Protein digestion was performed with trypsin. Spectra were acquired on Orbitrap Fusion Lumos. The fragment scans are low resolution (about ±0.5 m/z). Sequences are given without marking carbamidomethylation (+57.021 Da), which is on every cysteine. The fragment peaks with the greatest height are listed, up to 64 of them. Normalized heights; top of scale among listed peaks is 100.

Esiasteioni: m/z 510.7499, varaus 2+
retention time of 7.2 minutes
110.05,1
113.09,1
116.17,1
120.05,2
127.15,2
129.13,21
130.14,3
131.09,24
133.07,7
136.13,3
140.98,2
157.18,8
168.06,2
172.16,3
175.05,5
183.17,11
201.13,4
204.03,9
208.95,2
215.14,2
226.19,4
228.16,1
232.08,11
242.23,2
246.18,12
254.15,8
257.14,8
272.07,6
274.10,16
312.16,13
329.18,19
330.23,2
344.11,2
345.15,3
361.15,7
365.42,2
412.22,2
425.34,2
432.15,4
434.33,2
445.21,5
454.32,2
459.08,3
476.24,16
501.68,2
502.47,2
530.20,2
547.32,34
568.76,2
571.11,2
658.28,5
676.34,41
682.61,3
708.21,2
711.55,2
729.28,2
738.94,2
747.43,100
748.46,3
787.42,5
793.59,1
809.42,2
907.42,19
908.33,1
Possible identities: {"ICAEAFPGR": 0.99}
PTMs: only the fixed ones | Theoretical neutral mass: 1019.4859 Da | Precursor error: -0.6 ppm | Backbone bonds with an ion: 8 of 8 | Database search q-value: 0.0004 | Observed mass: 1019.485 Da | Order taken from the database: none
Annotated peaks: 157.18 y(1)-18 | 175.05 y(1) | 215.14 y(2)-17 | 232.08 y(2) | 246.18 a(2) | 274.10 b(2) | 312.16 y(3)-17 | 329.18 y(3) | 345.15 b(3) | 454.32 y(8)^2 | 476.24 y(4) | 547.32 y(5) | 658.28 y(6)-18 | 676.34 y(6) | 729.28 y(7)-18 | 747.43 y(7) | 748.46 y(7) isotope | 907.42 y(8) | 908.33 y(8) isotope